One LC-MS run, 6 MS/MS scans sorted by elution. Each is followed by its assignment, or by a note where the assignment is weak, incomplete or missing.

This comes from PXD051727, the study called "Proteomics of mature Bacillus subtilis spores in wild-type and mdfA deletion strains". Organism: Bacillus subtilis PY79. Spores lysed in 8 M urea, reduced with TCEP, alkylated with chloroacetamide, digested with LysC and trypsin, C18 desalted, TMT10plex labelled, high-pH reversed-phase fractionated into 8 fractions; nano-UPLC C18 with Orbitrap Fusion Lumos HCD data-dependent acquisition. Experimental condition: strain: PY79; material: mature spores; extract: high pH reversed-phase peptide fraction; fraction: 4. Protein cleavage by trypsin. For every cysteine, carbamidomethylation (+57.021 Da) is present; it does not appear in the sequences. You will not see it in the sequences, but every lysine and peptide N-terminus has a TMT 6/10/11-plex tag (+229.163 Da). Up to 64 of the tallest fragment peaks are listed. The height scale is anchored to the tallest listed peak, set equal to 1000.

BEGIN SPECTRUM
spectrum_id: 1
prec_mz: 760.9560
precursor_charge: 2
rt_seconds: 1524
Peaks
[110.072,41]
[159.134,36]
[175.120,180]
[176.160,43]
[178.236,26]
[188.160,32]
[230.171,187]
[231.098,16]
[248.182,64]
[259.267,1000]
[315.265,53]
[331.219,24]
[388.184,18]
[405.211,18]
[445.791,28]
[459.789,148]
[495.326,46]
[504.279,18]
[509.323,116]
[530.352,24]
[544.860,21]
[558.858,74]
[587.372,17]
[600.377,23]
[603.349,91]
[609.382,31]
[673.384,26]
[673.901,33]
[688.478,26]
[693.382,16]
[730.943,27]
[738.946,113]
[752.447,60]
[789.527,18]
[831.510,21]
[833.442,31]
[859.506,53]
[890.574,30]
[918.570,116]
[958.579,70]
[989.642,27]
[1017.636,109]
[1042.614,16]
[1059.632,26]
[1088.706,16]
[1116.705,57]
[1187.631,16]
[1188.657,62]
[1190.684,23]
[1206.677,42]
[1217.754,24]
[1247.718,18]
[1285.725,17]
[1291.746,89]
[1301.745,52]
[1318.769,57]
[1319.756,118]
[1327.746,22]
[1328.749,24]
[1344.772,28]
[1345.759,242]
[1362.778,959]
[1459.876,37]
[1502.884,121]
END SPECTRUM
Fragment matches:
175.12	y1
405.21	y3
504.28	y4
603.35	y5
833.44	y7
331.22	b1
688.48	b2
789.53	b3
918.57	b4
459.79	b4 2+
1017.64	b5
509.32	b5 2+
1116.71	b6
558.86	b6 2+
1217.75	b7
609.38	b7 2+
673.90	b8 2+
388.18	y3-NH3
600.38	b7-H2O 2+
890.57	a4
989.64	a5
1088.71	a6
752.45	prec-NH3 2+
230.17	cleaved tag
Possible peptides:
#1 TKTEVVTER (almost certain)

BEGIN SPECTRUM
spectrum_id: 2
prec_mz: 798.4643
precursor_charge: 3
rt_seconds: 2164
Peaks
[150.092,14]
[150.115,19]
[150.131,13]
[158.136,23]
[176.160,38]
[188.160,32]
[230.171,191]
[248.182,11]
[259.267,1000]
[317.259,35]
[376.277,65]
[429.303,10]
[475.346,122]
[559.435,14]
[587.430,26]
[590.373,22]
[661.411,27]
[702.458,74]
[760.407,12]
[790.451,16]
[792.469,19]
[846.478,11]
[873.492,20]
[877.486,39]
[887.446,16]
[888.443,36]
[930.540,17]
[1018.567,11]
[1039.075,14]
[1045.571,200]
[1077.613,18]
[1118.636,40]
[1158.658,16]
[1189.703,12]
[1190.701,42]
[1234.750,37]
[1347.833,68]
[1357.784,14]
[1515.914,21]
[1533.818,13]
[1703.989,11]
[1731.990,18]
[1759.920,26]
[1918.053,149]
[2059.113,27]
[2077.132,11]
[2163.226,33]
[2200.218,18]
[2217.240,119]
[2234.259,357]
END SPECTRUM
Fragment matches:
376.28	y1
475.35	y2
590.37	y3
661.41	y4
790.45	y5
877.49	y6
1234.75	y7
1347.83	y8
587.43	b1
702.46	b2
930.54	b4
1045.57	b5
1158.66	b6
1515.91	b7
1731.99	b9
1918.05	b11
559.44	a1
1703.99	a9
230.17	cleaved tag
Possible peptides:
#1 KDNNDIKSEADVK selected as M+1 (almost certain)

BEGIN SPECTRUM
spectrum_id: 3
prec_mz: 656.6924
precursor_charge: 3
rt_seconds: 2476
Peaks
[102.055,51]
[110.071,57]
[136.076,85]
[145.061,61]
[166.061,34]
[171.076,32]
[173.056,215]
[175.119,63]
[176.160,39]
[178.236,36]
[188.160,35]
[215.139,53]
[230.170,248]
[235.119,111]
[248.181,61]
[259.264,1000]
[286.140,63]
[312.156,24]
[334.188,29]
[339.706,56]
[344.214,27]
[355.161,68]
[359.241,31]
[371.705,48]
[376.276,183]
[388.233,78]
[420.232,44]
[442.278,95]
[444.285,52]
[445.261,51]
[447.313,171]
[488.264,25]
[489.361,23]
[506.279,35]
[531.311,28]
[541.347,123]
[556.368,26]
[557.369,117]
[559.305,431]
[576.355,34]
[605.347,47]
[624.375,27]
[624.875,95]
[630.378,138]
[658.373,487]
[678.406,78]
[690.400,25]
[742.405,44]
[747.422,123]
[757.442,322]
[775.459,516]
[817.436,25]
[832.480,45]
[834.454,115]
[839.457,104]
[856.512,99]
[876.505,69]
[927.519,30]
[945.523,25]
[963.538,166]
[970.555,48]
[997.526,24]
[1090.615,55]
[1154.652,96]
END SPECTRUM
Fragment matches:
376.28	y1
447.31	y2
576.36	y3
690.40	y4
747.42	y5
834.45	y6
997.53	y7
445.26	b3
559.31	b4
658.37	b5
757.44	b6
856.51	b7
970.56	b8
531.31	a4
630.38	a5
102.06	immonium E
136.08	immonium Y
230.17	cleaved tag
Possible peptides:
#1 SGANVVVNYSGNEAK selected as M+1 (almost certain)

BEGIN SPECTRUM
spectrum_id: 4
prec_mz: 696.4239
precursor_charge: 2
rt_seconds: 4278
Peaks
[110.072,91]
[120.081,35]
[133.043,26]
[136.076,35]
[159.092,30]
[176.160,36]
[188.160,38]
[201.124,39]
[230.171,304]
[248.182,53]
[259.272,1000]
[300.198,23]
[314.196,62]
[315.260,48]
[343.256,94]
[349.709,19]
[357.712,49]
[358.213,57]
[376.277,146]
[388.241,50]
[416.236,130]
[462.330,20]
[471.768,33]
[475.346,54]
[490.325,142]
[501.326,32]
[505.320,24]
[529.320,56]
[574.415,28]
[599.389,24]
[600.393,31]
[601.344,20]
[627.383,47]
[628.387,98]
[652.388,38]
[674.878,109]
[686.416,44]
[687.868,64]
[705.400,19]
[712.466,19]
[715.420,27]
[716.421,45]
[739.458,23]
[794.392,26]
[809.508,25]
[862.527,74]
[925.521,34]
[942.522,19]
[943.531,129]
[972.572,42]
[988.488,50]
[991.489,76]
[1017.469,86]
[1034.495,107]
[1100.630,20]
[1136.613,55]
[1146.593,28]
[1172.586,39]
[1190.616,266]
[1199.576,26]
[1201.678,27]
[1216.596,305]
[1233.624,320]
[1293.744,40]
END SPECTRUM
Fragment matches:
376.28	y1
505.32	y2
652.39	y3
862.53	y5
416.24	b2
529.32	b3
739.46	b5
388.24	a2
501.33	a3
120.08	immonium F
230.17	cleaved tag
Possible peptides:
#1 GELPLFEK selected as M+1 (more likely than not)

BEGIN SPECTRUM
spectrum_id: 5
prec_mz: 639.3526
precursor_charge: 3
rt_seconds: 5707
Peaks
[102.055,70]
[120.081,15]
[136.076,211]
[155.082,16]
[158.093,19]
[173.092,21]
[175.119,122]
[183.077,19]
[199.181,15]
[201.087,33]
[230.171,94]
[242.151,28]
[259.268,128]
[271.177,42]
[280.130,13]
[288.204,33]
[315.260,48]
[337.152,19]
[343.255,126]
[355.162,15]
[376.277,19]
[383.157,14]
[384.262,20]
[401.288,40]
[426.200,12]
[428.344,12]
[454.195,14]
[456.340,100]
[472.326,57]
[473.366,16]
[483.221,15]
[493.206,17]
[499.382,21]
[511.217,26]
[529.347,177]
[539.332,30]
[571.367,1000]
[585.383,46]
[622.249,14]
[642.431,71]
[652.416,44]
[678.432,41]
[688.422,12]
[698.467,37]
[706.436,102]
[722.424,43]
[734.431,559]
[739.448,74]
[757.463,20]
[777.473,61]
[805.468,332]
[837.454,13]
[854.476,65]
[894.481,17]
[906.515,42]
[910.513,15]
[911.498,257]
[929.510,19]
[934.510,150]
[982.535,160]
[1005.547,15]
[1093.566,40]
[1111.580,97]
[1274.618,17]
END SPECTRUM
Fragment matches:
175.12	y1
288.20	y2
401.29	y3
472.33	y4
529.35	y5
642.43	y6
739.45	y7
854.48	y8
911.50	y9
982.54	y10
1111.58	y11
343.26	b1
456.34	b2
571.37	b3
734.43	b4
805.47	b5
934.51	b6
1005.55	b7
1274.62	b10
158.09	y1-NH3
271.18	y2-NH3
384.26	y3-NH3
722.42	y7-NH3
837.45	y8-NH3
1093.57	y11-H2O
315.26	a1
428.34	a2
706.44	a4
777.47	a5
906.52	a6
173.09	internal-AE-CO
183.08	internal-AE-H2O
201.09	internal-AE
242.15	internal-IGA
383.16	internal-GDN[-17.0265]I
102.06	immonium E
136.08	immonium Y
230.17	cleaved tag
Possible peptides:
#1 LLDYAEAGDN[-17.0265]IGALLR (more likely than not)

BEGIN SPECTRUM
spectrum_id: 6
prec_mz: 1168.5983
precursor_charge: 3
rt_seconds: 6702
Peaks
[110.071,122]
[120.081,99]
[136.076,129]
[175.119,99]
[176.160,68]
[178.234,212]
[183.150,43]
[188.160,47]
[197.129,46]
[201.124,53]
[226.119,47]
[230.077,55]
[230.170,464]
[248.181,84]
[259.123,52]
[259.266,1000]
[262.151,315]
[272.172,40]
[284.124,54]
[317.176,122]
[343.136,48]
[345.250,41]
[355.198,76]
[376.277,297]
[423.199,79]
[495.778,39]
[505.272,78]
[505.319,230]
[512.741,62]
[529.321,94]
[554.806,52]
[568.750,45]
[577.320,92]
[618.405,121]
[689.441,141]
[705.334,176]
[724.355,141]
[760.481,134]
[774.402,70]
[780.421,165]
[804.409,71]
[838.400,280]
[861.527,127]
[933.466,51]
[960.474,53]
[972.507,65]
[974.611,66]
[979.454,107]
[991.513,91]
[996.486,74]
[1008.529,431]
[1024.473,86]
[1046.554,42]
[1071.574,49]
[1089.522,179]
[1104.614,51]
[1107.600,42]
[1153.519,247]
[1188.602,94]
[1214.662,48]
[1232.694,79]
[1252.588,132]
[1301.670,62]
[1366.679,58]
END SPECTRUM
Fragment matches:
376.28	y1
505.32	y2
618.41	y3
689.44	y4
760.48	y5
861.53	y6
974.61	y7
1232.69	y9
577.32	b3
724.36	b4
838.40	b5
1024.47	b6
1153.52	b7
1252.59	b8
774.40	b5-CH4SO
960.47	b6-CH4SO
1089.52	b7-CH4SO
1301.67	b9-CH4SO
996.49	a6
120.08	immonium F
136.08	immonium Y
230.17	cleaved tag
Possible peptides:
#1 FEAM[+15.9949]NWEVLYVEDGNNIEELTAAIEK selected as M+2 (highly likely)
#2 FEAM[+15.9949]NWEVLYVEDGN[+0.9840]NIEELTAAIEK selected as M+1 (less likely)
A deamidated peptide is hard to tell from a heavier isotope of the unmodified one.